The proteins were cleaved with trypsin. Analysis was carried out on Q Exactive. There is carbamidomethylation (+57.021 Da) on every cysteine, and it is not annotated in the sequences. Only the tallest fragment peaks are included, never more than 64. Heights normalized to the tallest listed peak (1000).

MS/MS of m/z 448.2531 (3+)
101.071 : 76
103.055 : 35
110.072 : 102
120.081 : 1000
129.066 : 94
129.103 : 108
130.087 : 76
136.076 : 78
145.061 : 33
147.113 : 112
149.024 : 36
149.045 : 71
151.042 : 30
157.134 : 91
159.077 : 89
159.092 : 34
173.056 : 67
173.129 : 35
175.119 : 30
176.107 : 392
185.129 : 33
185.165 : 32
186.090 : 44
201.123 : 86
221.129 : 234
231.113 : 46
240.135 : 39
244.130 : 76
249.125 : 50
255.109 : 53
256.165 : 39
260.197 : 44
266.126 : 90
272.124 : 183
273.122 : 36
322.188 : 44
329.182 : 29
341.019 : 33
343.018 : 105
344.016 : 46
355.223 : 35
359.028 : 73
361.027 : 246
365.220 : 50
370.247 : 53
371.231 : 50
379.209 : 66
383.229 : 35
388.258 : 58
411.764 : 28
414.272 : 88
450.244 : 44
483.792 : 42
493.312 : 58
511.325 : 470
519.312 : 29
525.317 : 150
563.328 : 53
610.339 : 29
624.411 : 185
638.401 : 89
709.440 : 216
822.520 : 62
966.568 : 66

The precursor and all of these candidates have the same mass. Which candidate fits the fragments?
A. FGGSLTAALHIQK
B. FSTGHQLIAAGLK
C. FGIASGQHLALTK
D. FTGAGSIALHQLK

D, namely FTGAGSIALHQLK.

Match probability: 0.99
Matched peaks: [(147.113, "y1"), (260.197, "y2"), (388.258, "y3"), (525.317, "y4"), (638.401, "y5"), (709.440, "y6"), (355.223, "y6^2"), (822.520, "y7"), (411.764, "y7^2"), (966.568, "y9"), (483.792, "y9^2"), (519.312, "y10^2"), (249.125, "b2"), (129.103, "y1-18"), (130.087, "y1-17"), (370.247, "y3-18"), (371.231, "y3-17"), (231.113, "b2-18"), (221.129, "a2"), (129.066, "GA internal"), (145.061, "GS internal"), (157.134, "IA-28 internal"), (159.077, "TG internal"), (173.129, "SI-28 internal"), (185.129, "IA internal"), (186.090, "GAG internal"), (201.123, "SI internal"), (266.126, "HQ internal"), (273.122, "GAGS internal"), (322.188, "ALH internal"), (329.182, "AGSI internal"), (379.209, "LHQ internal"), (450.244, "ALHQ internal"), (101.071, "imm(Q)"), (110.072, "imm(H)"), (120.081, "imm(F)")]